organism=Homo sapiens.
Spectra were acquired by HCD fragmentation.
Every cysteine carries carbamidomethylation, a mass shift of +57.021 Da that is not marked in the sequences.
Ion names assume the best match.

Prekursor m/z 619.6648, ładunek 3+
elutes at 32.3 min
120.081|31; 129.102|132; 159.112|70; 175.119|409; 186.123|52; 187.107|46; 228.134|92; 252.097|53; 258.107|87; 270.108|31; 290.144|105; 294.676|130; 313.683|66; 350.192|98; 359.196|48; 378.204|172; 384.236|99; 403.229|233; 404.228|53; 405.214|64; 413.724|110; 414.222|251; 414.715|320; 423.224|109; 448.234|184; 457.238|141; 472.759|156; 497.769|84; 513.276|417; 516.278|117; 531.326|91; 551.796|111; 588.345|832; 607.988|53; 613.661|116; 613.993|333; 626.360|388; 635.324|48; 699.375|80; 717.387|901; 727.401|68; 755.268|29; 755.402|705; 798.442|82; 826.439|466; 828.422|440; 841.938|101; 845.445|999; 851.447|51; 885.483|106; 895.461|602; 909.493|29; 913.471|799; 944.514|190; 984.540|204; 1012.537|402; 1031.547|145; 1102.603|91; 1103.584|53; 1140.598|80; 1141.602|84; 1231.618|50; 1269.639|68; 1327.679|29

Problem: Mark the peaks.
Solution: 175.119 is y1 +R; 290.144 is y2 +D; 403.229 is y3 +L; 531.326 is y4 +K; 588.345 is y5 +G; 294.676 is y5 2+; 717.387 is y6 +E; 359.196 is y6 2+; 845.445 is y7 +Q; 423.224 is y7 2+; 944.514 is y8 +V; 472.759 is y8 2+; 1031.547 is y9 +S; 516.278 is y9 2+; 551.796 is y10 2+ +A; 1231.618 is y11 +E; 384.236 is b3 +RVQ; 513.276 is b4 +E; 626.360 is b5 +L; 313.683 is b5 2+; 755.402 is b6 +E; 378.204 is b6 2+; 826.439 is b7 +A; 413.724 is b7 2+; 913.471 is b8 +S; 457.238 is b8 2+; 1012.537 is b9 +V; 1140.598 is b10 +Q; 1269.639 is b11 +E; 635.324 is b11 2+; 841.938 is b15 2+; 699.375 is y6-H2O; 350.192 is y6-H2O 2+; 828.422 is y7-NH3; 414.222 is y7-H2O 2+; 414.715 is y7-NH3 2+; 1327.679 is y12-NH3; 120.081 is b2-NH3 2+; 405.214 is b7-NH3 2+; 895.461 is b8-H2O; 448.234 is b8-H2O 2+; 497.769 is b9-H2O 2+; 798.442 is a7; 984.540 is a9; 613.661 is prec-H2O 3+; 613.993 is prec-NH3 3+; 159.112 is internal SV-CO; 186.123 is internal GK; 187.107 is internal SV; 228.134 is internal VQ; 258.107 is internal QE; 1141.602 is b10 iso1

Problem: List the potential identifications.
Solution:
- RVQELEASVQEGKLDR | secure

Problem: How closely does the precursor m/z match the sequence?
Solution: Taking 619.6657 as the calculated m/z, the error equals -1.4 ppm.

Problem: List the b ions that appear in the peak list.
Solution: b3, b4, b5, b6, b7, b8, b9, b10, b11 and b15.

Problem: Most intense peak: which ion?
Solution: It is y7 at m/z 845.445: the last 7 residues (QEGKLDR), charge 1+.